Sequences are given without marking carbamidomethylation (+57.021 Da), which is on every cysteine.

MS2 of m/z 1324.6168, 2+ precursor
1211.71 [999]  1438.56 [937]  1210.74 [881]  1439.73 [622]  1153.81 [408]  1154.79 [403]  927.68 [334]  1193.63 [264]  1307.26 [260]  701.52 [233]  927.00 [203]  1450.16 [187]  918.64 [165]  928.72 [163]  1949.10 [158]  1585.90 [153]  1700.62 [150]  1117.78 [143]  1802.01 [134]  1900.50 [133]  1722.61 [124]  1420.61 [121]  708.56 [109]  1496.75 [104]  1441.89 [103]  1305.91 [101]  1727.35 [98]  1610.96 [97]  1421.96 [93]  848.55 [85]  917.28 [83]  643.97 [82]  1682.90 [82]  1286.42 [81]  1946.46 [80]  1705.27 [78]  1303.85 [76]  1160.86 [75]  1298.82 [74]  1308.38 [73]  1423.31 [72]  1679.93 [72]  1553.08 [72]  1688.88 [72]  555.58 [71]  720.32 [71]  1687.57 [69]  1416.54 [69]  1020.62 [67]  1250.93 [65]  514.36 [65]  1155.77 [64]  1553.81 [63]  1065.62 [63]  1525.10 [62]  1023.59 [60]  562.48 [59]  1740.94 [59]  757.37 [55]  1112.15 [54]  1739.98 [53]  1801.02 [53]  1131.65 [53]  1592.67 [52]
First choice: (+26.02)-EMEDLGFTDFNLGPEPEFFLFK, 35%
Precursor neutral mass: 2647.219 Da
Matched peaks: 514.36 b4-NH3+, 701.52 y5+ or b6+, 848.55 b7+, 927.68 y7+, 928.72 y7+ iso1, 1153.81 y9+, 1193.63 b10-H2O+, 1210.74 y10+, 1211.71 b10+, 1305.91 y11-H2O+, 1420.61 b12-H2O+, 1438.56 b12+, 1439.73 b12+ iso1, 1592.67 b14+, 1682.90 y14-NH3+, 1802.01 b16-NH3+

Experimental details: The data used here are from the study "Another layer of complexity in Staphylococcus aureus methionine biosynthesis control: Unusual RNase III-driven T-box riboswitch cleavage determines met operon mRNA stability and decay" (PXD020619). This one is from Staphylococcus aureus subsp. aureus str. Newman. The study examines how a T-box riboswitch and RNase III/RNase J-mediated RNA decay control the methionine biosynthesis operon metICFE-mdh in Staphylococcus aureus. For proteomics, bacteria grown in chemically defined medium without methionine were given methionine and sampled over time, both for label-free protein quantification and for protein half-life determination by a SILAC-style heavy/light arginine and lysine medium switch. Recorded for this sample: strain: Newman; material: cells; medium: chemically defined medium without methionine; treatment: methionine addition after methionine deprivation; dose: 10 mM methionine. Protease for the digest: trypsin. Fragment m/z values are accurate only to about 0.5.